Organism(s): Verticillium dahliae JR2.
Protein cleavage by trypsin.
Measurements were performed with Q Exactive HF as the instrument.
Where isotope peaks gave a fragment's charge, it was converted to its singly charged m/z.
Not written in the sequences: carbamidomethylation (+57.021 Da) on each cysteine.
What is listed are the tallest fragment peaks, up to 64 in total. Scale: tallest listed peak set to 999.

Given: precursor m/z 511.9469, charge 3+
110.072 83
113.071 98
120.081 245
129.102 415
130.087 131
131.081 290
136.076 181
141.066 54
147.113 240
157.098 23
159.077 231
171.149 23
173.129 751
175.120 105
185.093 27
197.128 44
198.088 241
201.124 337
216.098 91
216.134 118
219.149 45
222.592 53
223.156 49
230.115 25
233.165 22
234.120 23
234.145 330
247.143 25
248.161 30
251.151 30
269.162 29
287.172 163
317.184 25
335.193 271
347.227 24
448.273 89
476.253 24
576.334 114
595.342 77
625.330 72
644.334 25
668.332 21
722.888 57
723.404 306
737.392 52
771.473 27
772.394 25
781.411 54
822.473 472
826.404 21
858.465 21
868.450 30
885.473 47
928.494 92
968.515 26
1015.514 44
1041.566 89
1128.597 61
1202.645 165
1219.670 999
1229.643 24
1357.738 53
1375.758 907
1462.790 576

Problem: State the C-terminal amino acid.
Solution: K, lysine.

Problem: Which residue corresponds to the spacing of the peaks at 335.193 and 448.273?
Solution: A gap of 113.080 fits leucine or isoleucine (L/I), residue mass 113.084.

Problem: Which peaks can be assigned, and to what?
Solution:
- Imm-F, 120.081
- y1-H2O, 129.102
- y1-NH3, 130.087
- a2, 131.081
- b2-H2O, 141.066
- y1, 147.113
- int. GV, 157.098
- b2, 159.077
- int. VP, 197.128
- b3-H2O, 198.088
- b3, 216.098
- y2-H2O, 216.134
- y2, 234.145
- y3-H2O, 317.184
- y3, 335.193
- y4, 448.273
- y5, 595.342
- int. PREEI, 625.330
- y13-H2O^2, 722.888
- int. PREEIF, 772.394
- b8, 826.404
- y10-NH3, 1202.645
- y10, 1219.670
- y12-H2O, 1357.738
- y12, 1375.758
- y13, 1462.790

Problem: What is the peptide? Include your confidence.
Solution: ASGVPREEIFLTSK
Conf.: confident

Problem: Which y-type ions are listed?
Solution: y1, y2, y3, y4, y5, y10, y12 and y13.

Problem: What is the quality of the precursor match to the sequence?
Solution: Taking 511.9472 as the calculated m/z, the error equals -0.6 ppm.

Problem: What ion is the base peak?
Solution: m/z 1219.670 represents y10, namely the last 10 residues (PREEIFLTSK), charge 1+.

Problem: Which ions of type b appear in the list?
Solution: b2, b3 and b8.